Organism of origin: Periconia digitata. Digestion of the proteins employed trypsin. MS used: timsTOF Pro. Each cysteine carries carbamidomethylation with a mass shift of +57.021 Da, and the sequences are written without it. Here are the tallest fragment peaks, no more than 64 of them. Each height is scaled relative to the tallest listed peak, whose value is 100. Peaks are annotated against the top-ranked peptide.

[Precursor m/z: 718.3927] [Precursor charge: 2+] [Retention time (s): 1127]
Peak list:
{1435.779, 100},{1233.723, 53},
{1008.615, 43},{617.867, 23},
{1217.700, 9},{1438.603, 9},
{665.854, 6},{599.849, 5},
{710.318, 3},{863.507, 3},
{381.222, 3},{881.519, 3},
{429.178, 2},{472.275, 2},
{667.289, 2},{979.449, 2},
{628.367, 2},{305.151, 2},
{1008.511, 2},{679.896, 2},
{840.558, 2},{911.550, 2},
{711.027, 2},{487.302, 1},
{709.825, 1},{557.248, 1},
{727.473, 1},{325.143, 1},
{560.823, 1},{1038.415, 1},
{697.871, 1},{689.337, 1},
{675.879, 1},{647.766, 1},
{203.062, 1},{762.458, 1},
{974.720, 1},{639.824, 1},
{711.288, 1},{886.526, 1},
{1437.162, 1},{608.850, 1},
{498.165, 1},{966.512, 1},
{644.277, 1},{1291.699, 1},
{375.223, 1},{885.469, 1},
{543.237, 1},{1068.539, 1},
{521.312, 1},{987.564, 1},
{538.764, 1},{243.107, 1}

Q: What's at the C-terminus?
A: Lysine, written K.

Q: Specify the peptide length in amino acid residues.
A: 13 residues in total.

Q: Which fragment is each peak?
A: 375.223 is y3; 472.275 is y4; 628.367 is y5; 911.550 is y8; 1008.615 is y9; 1233.723 is y11; 203.062 is b2; 608.850 is y11-NH3^2; 1435.779 is precursor

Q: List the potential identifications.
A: SDPQPALVRPLDK
How sure: 99%

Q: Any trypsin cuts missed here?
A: None present.

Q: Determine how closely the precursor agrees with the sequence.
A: Theoretical m/z = 718.3988, thus error = -8.5 ppm.

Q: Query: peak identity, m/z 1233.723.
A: m/z 1233.723: y11, the last 11 residues (PQPALVRPLDK), charge 1+.

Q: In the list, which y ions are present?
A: y3, y4, y5, y8, y9 and y11.